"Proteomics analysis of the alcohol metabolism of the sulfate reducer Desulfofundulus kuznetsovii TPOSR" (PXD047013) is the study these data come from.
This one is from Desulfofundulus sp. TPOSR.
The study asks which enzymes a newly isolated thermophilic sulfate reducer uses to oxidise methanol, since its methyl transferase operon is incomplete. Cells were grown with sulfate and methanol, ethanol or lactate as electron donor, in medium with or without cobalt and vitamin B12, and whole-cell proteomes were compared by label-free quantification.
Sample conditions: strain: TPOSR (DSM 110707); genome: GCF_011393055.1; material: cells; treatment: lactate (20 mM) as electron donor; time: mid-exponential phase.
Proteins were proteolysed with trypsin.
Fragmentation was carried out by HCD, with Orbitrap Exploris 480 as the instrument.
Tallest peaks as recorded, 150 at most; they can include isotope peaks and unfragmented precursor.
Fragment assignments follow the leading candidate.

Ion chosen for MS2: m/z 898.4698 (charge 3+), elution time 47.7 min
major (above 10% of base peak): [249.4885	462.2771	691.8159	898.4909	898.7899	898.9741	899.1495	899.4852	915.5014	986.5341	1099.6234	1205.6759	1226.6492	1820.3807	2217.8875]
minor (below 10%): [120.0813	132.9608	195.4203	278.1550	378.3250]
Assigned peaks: y9 = 915.5014; y10 = 986.5341; b11 2+ = 691.8159; y4 = 462.2771; y11 = 1099.6234; immonium F = 120.0813
Proposed peptides:
1. [-17.0265]-QDFDRAFEKFDVLLAPTAPSPAFK, probability 60%